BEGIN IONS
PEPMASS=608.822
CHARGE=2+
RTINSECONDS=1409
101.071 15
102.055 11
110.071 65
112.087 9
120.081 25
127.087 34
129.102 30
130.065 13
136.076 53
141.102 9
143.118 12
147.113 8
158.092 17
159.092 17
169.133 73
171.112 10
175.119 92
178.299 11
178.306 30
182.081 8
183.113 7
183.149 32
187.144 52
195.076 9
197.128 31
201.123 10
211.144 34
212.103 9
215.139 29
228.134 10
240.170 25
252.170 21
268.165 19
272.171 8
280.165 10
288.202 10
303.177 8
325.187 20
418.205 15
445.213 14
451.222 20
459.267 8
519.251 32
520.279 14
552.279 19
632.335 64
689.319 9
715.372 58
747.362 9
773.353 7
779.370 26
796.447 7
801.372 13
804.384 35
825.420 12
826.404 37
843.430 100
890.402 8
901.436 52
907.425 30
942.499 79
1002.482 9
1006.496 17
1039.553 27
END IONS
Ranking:
1) LPVQM[+15.9949]LTQDR - 99%
Chemical formula: C51H89N15O17S | Calculated monoisotopic mass: 1215.6282 Da | Share of listed intensity explained: 45% | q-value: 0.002 | Protein match: N-acetylneuraminate lyase (O3P69_008640, A0AAW0SPJ7) | Protein positions: 297-306 | Protein's organism: Scylla paramamosain | Stretches of unproven order: Q8-D9
Fragment assignments: 101.071: immonium Q; 112.087: immonium R-NH3; 158.092: y1-NH3; 175.119: y1; 183.149: a2; 211.144: b2; 325.187: internal PVQ; 418.205: y3; 445.213: y7-H2O 2+; 519.251: y4; 520.279: y9-CH4SO 2+; 552.279: y9 2+; 632.335: y5; 715.372: y6-CH4SO; 779.370: y6; 843.430: y7-CH4SO; 890.402: y7-NH3; 907.425: y7; 942.499: y8-CH4SO; 1006.496: y8; 1039.553: y9-CH4SO

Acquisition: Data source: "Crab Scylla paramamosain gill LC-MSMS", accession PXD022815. Sampled organism(s): Scylla paramamosain. enzyme=trypsin. Fragmentation by HCD; spectra measured on Orbitrap Fusion Lumos.